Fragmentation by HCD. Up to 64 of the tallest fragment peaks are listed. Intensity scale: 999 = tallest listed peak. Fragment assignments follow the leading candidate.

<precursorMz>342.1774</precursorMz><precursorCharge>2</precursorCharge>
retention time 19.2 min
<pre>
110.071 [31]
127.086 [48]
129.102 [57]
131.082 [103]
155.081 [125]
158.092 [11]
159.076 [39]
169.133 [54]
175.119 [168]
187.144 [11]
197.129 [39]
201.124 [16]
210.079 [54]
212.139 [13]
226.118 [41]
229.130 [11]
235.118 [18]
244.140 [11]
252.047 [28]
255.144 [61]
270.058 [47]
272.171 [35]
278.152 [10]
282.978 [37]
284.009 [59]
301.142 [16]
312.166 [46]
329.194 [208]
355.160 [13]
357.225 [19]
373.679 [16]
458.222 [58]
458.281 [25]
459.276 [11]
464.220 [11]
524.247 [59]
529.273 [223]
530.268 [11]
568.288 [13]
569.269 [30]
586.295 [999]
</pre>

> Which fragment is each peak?
175.12 [y1] | 272.17 [y2] | 329.19 [y3] | 529.27 [y5] | 586.30 [y6] | 155.08 [b2] | 226.12 [b3] | 355.16 [b4] | 158.09 [y1-NH3] | 255.14 [y2-NH3] | 312.17 [y3-NH3] | 568.29 [y6-H2O] | 569.27 [y6-NH3] | 127.09 [a2]

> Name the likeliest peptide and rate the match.
PGAEGPR (confidence 99%)

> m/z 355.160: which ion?
The peak at m/z 355.160 is b4: the first 4 residues (PGAE), charge 1+.